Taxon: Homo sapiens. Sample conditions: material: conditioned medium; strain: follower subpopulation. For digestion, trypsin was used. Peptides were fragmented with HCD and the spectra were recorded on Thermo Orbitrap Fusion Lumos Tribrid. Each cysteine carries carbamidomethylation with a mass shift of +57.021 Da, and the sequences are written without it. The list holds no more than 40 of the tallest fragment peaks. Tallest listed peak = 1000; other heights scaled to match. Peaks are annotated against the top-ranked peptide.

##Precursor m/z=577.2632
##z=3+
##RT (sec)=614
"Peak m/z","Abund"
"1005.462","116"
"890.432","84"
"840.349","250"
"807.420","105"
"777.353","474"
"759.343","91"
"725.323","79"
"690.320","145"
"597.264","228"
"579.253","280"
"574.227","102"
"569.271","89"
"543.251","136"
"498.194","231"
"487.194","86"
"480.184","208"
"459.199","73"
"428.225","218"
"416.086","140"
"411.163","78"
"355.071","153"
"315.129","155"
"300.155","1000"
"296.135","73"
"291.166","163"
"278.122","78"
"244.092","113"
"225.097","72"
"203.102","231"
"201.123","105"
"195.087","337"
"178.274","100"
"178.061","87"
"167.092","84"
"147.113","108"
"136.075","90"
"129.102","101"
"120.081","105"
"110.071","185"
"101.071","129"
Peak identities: 147.113 y1+ +K | 291.166 y3+ +SG | 428.225 y4+ +H | 543.251 y5+ +D | 690.320 y6+ +F | 777.353 y7+ +S | 890.432 y8+ +I | 1005.462 y9+ +D | 195.087 b2+ +GH | 296.135 b3+ +T | 411.163 b4+ +D | 498.194 b5+ +S | 597.264 b6+ +V | 725.323 b7+ +Q | 840.349 b8+ +D | 129.102 y1-H2O+ | 759.343 y7-H2O+ | 278.122 b3-H2O+ | 480.184 b5-H2O+ | 579.253 b6-H2O+ | 167.092 a2+ | 569.271 a6+ | 201.123 int IS | 225.097 int HS | 244.092 int QD | 487.194 int SFDH | 101.071 imm(Q) | 110.071 imm(H) | 120.081 imm(F)
Sequence: GHTDSVQDISFDHSGK [99%]
Calculated monoisotopic mass: 1728.7703 Da
Matched intensity: 67%
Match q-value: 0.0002
Protein: Platelet-activating factor acetylhydrolase IB subunit beta (PAFAH1B1, P43034)
Residues: 148-163
Measured neutral mass: 1728.768 Da
Residues the ladder does not order: G1-H2, S14-G15